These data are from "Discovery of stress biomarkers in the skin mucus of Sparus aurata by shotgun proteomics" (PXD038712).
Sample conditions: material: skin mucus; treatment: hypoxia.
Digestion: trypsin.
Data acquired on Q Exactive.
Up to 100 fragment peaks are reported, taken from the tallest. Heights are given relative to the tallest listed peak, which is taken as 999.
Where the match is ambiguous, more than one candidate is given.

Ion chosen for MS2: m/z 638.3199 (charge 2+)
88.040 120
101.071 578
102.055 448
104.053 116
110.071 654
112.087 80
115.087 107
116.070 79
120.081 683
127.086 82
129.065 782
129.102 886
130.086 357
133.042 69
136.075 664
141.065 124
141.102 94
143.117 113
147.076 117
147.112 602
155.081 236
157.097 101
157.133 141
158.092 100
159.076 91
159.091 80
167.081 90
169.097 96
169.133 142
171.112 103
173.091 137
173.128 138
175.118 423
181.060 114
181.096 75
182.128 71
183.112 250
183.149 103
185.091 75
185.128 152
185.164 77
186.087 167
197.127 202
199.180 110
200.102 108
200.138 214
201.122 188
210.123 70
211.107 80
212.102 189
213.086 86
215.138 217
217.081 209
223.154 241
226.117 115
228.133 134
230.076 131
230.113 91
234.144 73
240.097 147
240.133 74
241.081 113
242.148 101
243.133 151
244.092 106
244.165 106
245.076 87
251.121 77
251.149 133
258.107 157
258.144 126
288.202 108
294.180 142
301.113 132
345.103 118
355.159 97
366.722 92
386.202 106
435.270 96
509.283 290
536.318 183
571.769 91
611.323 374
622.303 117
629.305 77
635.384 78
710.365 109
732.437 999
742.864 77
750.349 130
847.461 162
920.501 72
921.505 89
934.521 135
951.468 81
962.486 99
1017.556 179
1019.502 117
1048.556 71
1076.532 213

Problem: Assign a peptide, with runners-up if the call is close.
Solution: {"AGAGGDDPVTFIR": "near certain, 99%"}

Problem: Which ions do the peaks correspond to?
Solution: {"D immonium": 88.040, "a2": 101.071, "R-17 immonium": 112.087, "F immonium": 120.081, "b2": 129.065, "y1-17": 158.092, "y1": 175.118, "int GAG": 186.087, "b3": 200.102, "int GGD": 230.076, "y2": 288.202, "int AGGD": 301.113, "int GGDD": 345.103, "y6^2": 366.722, "y3": 435.270, "y4": 536.318, "y5": 635.384, "y6": 732.437, "y7": 847.461, "y8": 962.486, "y9": 1019.502, "y10": 1076.532}

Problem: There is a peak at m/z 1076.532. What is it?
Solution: The ion y10 accounts for m/z 1076.532: the last 10 residues (GGDDPVTFIR), charge 1+.

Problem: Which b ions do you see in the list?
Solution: b2 and b3.

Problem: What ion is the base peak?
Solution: The signal at m/z 732.437 corresponds to y6, namely the last 6 residues (PVTFIR), charge 1+.